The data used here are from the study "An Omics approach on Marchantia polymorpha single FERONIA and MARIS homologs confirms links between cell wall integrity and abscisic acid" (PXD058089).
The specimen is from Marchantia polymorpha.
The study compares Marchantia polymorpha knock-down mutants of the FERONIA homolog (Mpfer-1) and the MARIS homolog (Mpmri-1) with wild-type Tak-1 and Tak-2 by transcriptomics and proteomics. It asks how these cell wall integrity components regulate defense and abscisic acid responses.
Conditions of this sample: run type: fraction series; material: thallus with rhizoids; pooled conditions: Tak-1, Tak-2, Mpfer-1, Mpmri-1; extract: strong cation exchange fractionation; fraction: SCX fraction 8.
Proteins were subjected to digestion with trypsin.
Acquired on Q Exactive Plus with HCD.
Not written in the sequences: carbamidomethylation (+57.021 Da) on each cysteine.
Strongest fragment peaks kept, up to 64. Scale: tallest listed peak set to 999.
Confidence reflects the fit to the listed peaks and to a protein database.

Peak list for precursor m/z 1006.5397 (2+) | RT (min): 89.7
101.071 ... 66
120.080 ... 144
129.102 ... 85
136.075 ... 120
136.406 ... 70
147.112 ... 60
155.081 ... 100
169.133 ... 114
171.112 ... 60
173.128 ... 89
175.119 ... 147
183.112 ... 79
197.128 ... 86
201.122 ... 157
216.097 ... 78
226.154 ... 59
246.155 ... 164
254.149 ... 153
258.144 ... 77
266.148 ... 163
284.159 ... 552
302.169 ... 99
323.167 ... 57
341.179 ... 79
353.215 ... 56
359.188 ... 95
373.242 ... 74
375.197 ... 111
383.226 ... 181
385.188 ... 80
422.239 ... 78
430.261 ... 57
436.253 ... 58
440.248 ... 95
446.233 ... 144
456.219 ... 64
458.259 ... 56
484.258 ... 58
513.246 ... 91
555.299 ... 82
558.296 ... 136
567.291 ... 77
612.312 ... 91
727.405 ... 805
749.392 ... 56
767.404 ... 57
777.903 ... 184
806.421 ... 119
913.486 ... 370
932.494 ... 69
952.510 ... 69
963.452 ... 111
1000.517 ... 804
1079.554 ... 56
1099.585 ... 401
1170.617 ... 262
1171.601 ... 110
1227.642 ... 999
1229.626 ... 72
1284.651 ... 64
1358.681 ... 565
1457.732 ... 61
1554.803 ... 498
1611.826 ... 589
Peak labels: 175.119 [y1 +R]; 246.155 [y2 +A]; 375.197 [y3 +E]; 446.233 [y4 +A]; 727.405 [y7 +PAL]; 1000.517 [y9 +SW]; 1170.617 [y11 +AV]; 1227.642 [y12 +G]; 1358.681 [y13 +M]; 1554.803 [y15 +PV]; 777.903 [y15++]; 1611.826 [y16 +G]; 806.421 [y16++]; 201.122 [b2 +VT]; 302.169 [b3 +T]; 458.259 [b5 +VG]; 913.486 [b10]; 1099.585 [b12 +VS]; 183.112 [b2-H2O]; 284.159 [b3-H2O]; 383.226 [b4-H2O]; 440.248 [b5-H2O]; 767.404 [b8-H2O]; 173.128 [a2]; 430.261 [a5]; 155.081 [internal-GP]; 169.133 [internal-PV-CO]; 171.112 [internal-AV]; 197.128 [internal-PV]; 254.149 [internal-VGP]; 258.144 [internal-TVG]; 353.215 [internal-VGPV]; 385.188 [internal-GPVM]
ID: VTTVGPVMGAVSWPALAEAR - 99%
Molecular formula: C90H146N24O26S; Intensity explained: 76%; Protein match: HTH La-type RNA-binding domain-containing protein (AXG93_3932s1120, A0A176VHF9); Residues: 237-256; Organism: Marchantia polymorpha; Stretches of unproven order: V1-T2, P6-V7, P14-L16